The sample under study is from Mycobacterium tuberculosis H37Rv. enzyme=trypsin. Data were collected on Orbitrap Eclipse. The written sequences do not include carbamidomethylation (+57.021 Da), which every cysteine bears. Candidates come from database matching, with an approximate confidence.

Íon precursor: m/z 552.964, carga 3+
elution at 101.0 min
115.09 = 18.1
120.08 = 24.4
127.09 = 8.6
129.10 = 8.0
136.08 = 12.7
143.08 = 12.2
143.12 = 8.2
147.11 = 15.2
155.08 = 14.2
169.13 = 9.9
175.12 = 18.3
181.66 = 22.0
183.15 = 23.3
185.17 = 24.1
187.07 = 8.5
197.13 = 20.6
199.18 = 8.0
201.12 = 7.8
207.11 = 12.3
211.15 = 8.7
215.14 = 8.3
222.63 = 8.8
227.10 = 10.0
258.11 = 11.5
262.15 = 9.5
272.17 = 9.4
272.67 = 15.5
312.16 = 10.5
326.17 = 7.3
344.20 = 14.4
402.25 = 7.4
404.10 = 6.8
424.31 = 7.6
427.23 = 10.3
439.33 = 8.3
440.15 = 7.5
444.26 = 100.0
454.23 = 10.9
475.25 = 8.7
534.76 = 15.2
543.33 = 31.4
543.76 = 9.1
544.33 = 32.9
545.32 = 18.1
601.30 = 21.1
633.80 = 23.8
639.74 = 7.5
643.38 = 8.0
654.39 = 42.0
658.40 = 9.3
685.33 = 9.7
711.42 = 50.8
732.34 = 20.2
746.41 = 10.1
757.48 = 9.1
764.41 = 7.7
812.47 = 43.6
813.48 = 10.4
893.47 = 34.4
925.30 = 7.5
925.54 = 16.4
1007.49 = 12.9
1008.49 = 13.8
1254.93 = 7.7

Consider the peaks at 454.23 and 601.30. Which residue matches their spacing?
Between the peaks lies a gap of 147.07, matching phenylalanine (F), for which the residue mass is 147.07.

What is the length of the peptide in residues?
16 amino acid residues.

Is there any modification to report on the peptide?
No modification to report.

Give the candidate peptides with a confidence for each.
AADPVFMLTGPIPATR [99%]

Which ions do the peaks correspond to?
{"175.12": "y1", "444.26": "y4", "222.63": "y4(2+)", "654.39": "y6", "711.42": "y7", "812.47": "y8", "925.54": "y9", "143.08": "b2", "258.11": "b3", "454.23": "b5", "601.30": "b6", "732.34": "b7", "427.23": "y4-NH3", "115.09": "a2", "312.16": "int DPV", "344.20": "int PVF", "120.08": "Imm-F"}

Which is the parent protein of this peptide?
Steroid 3-ketoacyl-CoA thiolase FadA6 (fadA6, I6XHJ3), residues 297 to 312.

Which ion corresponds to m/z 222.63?
Peak m/z 222.63 -> y4(2+): the last 4 residues (PATR), charge 2+.